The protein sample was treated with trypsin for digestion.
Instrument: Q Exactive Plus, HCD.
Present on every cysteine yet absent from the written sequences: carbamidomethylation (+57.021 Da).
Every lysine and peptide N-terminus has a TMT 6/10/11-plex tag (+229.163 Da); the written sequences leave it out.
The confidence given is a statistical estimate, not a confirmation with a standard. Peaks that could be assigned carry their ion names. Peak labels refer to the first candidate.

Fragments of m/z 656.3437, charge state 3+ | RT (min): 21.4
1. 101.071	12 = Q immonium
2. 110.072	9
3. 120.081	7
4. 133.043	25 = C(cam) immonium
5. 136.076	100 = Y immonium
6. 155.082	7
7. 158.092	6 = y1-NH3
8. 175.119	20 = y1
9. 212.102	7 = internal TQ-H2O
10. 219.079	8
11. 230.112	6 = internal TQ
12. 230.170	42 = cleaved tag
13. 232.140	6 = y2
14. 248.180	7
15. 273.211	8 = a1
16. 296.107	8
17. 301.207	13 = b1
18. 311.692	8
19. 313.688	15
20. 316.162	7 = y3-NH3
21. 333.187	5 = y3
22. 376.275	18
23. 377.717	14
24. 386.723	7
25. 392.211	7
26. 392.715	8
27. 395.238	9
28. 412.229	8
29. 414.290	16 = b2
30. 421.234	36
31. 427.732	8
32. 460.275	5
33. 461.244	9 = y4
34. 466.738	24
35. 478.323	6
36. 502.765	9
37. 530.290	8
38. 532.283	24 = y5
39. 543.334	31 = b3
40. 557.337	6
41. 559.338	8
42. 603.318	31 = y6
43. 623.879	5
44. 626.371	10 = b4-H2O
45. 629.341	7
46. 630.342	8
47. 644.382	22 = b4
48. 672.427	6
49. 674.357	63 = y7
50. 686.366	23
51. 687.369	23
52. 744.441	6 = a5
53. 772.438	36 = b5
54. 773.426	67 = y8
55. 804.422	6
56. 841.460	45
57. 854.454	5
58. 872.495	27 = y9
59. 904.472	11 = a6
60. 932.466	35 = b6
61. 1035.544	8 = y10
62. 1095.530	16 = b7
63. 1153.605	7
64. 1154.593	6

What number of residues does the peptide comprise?
A total of 16 residues.

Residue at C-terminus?
R (arginine).

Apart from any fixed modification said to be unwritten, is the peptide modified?
No, nothing to report.

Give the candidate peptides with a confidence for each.
1. AIETQCYVVAAAQTGR - confident, 99%

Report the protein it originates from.
Deaminated glutathione amidase (LOC121106470, A0A8V1AH26), residues 263 to 278.

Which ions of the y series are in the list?
y1, y2, y3, y4, y5, y6, y7, y8, y9 and y10.

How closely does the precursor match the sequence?
Theory gives m/z 656.3454; the error is then -2.7 ppm.

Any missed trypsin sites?
Missed sites: 0.